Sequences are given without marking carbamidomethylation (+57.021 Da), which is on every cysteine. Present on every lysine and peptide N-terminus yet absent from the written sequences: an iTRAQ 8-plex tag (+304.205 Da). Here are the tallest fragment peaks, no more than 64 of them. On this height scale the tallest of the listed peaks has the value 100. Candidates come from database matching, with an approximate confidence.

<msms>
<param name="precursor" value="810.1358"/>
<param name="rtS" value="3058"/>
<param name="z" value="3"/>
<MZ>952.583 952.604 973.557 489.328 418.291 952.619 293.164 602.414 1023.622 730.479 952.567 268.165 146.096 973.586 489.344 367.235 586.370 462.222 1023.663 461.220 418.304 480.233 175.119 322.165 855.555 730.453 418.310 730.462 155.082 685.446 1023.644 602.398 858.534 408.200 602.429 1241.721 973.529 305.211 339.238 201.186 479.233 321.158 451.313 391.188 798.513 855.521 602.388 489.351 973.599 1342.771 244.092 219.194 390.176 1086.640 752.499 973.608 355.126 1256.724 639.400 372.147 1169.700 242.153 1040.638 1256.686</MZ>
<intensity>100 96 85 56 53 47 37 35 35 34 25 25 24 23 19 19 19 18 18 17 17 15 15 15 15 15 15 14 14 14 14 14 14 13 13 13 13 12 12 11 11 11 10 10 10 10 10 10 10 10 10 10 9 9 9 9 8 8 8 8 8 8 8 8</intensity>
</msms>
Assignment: LALQQDLTSMAPGLVIQAVR (prob. 99%)
Mods: only the fixed ones | Chemical formula: C100[13C]7H186N29[15N]O31S | Bond coverage: 15 of 19 | Measured neutral mass: 2427.386 Da | Order not fixed by the main ion series: S9-M10, I16-V19
Labelled peaks: y9 at 952.604, b6 at 973.557, b2 at 489.328, b1 at 418.291, b3 at 602.414, y10 at 1023.622, b4 at 730.479, internal-PGL at 268.165, internal-PGLV at 367.235, y5 at 586.370, y1 at 175.119, y8 at 855.555, internal-PG at 155.082, y6 at 685.446, b5 at 858.534, y12 at 1241.721, tag ion at 305.211, y7 at 798.513, y13 at 1342.771, internal-QD at 244.092, b7 at 1086.640, b9-H2O at 1256.724, b8-H2O at 1169.700

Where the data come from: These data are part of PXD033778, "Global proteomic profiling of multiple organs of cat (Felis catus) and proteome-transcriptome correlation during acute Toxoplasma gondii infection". Species of origin: Felis catus. Recorded for this sample: time: 7 days post-infection. For digestion, trypsin was used. Instrument used: TripleTOF 5600.